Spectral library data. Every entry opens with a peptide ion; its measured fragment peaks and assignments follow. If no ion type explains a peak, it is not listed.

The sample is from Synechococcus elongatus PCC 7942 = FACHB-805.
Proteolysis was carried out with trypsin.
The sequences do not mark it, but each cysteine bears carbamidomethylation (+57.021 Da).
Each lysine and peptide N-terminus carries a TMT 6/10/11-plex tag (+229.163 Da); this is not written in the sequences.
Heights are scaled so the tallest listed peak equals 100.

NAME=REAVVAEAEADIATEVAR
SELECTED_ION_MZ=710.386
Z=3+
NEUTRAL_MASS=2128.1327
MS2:
112.087=6 imm. R-17
155.082=6 int(AT-18)
158.092=10 y(1)-17
173.092=7 int(AT)
175.119=56 y(1)
201.087=14 int(EA)
230.170=100 tag ion
343.213=10 b(4)^2
345.224=9 y(3)
392.747=16 b(5)^2
428.266=17 b(6)^2
492.788=46 b(7)^2
528.307=27 b(8)^2
575.315=15 y(5)
592.827=27 b(9)^2
628.345=7 b(10)^2
646.352=38 y(6)
657.422=7 a(4)
668.393=10 b(4)-17
685.419=10 b(4)
685.859=35 b(11)^2
759.436=30 y(7)
767.461=6 b(5)-17
784.489=9 b(5)
855.524=7 b(6)
874.463=24 y(8)
945.501=25 y(9)
984.569=12 b(7)
1074.543=13 y(10)
1145.579=12 y(11)
1370.710=8 b(11)
//
Certainty: 99%